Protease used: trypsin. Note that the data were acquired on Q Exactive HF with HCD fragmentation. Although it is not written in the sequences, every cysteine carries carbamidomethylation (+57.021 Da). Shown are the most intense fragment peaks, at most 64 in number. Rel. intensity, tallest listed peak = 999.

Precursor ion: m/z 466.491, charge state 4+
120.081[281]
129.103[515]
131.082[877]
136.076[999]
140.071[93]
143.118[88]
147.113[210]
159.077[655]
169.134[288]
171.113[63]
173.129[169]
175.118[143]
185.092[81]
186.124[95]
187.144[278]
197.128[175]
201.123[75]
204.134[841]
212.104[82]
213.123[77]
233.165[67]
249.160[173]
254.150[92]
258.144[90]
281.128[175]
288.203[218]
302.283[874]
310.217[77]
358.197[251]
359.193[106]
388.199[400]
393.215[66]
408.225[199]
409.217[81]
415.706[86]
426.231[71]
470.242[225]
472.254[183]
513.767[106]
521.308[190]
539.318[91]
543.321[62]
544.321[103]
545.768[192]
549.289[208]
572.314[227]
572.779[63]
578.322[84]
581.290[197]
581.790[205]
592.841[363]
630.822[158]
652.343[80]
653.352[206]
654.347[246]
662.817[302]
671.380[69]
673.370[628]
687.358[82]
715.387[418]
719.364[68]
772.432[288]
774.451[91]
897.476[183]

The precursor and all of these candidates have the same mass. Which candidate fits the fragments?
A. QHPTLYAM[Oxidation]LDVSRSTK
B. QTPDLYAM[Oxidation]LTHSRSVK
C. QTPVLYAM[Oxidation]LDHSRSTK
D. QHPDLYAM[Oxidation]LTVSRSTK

Pick C, QTPVLYAM[Oxidation]LDHSRSTK. Matched b and y fragment ions: 2 for A, 1 for B, 12 for C and 2 for D.

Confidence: 99%
Matched peaks:
129.10,y1-H2O
136.08,Y immonium
147.11,y1
212.10,b2-H2O
358.20,y6++
408.23,b4-H2O
409.22,y14++++
415.71,y7++
426.23,b4
472.25,y8++
513.77,y9-CH4SO++
521.31,b5-H2O
539.32,b5
545.77,y9++
549.29,y10-CH4SO++
572.78,y10-NH3++
578.32,y5
581.29,y10++
581.79,y10++ iso1
630.82,y11-CH4SO++
662.82,y11++
687.36,y12-CH4SO++
715.39,y6
719.36,y12++